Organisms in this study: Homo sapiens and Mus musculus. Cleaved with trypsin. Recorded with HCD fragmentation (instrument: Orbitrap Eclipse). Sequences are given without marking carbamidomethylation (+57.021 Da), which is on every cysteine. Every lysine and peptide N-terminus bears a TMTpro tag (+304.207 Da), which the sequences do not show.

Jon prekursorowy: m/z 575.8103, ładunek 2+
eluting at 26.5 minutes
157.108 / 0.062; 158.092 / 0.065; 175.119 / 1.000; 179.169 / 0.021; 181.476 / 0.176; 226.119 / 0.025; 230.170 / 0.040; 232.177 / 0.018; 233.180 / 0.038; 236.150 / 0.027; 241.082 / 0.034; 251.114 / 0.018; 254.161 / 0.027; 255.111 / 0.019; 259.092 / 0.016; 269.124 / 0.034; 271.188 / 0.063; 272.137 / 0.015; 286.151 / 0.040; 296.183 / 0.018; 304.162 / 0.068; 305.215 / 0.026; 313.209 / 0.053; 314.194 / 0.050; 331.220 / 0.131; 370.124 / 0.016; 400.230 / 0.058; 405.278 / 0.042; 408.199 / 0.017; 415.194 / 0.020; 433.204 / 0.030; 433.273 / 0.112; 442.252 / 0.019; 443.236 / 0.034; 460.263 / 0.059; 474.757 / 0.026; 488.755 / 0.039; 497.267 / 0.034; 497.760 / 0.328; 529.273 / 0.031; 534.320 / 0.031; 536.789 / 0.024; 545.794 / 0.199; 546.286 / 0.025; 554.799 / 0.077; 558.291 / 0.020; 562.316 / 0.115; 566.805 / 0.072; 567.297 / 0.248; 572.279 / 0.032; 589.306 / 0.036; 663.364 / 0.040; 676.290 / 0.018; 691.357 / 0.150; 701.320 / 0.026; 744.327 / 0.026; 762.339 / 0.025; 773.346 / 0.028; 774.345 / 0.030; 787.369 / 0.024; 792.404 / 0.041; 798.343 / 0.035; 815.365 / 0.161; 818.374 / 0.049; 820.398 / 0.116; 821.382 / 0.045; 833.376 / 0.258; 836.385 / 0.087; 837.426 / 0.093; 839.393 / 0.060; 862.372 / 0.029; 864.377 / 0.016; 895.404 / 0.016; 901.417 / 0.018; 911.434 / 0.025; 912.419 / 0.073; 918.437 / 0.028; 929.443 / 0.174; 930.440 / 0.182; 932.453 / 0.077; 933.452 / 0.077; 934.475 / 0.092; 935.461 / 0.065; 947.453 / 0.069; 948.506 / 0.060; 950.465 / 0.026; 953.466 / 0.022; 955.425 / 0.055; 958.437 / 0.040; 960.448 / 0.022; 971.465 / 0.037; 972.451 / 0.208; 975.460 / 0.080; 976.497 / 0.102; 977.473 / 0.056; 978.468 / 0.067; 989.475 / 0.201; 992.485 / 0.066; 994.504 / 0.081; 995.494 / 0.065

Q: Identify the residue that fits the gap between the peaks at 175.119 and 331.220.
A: The distance between the peaks is 156.101, which fits the residue mass of arginine (R), 156.101.

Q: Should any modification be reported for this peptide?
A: No modification to report.

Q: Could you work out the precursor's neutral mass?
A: 1149.606 Da; that is (m/z − 1.00728) times 2.

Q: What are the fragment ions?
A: [(157.108, "y(1)-H2O"), (158.092, "y(1)-NH3"), (175.119, "y(1)"), (286.151, "y(4)-H2O++"), (305.215, "tag ion"), (313.209, "y(2)-H2O"), (314.194, "y(2)-NH3"), (331.220, "y(2)"), (405.278, "a(2)"), (415.194, "internal-EER"), (433.273, "b(2)"), (442.252, "y(3)-H2O"), (443.236, "y(3)-NH3"), (460.263, "y(3)"), (488.755, "b(6)++"), (534.320, "a(3)"), (562.316, "b(3)"), (566.805, "prec-H2O++"), (567.297, "prec-NH3++"), (572.279, "y(4)-NH3"), (589.306, "y(4)"), (663.364, "a(4)"), (691.357, "b(4)"), (701.320, "y(5)-NH3"), (792.404, "a(5)"), (820.398, "b(5)"), (948.506, "a(6)"), (976.497, "b(6)")]

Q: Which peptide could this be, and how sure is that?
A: AGEEERR - probable

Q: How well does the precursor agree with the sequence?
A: Calc. m/z 575.8104, error -0.2 ppm.